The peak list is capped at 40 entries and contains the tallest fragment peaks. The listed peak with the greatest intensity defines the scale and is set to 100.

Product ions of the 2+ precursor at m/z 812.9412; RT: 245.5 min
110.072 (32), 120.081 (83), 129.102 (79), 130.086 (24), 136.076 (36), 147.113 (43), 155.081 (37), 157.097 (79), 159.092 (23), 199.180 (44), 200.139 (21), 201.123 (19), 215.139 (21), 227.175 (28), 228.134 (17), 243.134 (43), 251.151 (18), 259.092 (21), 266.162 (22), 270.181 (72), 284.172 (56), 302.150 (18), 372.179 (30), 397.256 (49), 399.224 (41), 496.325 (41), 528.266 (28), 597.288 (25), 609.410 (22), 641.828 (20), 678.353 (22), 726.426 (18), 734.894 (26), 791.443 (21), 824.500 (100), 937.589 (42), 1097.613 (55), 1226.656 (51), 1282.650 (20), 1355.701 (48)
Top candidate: (carb)-LIEEC(cam)ISQIVLHK
Certainty: 99%
Modifications: carbamylation on the N-terminus and carbamidomethylation on C5 | Elemental formula: C71H121N19O22S | Monoisotopic mass: 1623.8654 Da | Intensity explained: 72% | Bonds covered: 11 of 12 | Protein: Protein diaphanous homolog 1 (DIAPH1, O60610) | Position in protein: 433-445 | Organism: Homo sapiens | Observed mass: 1623.868 Da | Stretches of unproven order: S7-Q8
Matched peaks:
110.07	imm. H
129.10	a(1)
130.09	y(1)-NH3
147.11	y(1)
157.10	b(1)
201.12	int IS
215.14	int IE-CO
243.13	int IE
251.15	int LH
259.09	int EE
266.16	y(2)-H2O
270.18	b(2)
284.17	y(2)
372.18	int IEE
397.26	y(3)
399.22	b(3)
496.33	y(4)
528.27	b(4)
609.41	y(5)
678.35	y(11)^2+
734.89	y(12)^2+
824.50	y(7)
937.59	y(8)
1097.61	y(9)
1226.66	y(10)
1355.70	y(11)

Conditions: Source organism: Homo sapiens. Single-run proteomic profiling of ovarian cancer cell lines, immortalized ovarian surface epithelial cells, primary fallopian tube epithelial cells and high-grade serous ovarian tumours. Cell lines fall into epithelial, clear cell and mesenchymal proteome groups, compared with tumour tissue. Sample conditions: material: cell line; strain: KURAMOCHI. Digestion enzyme: trypsin. Precursors were fragmented using HCD.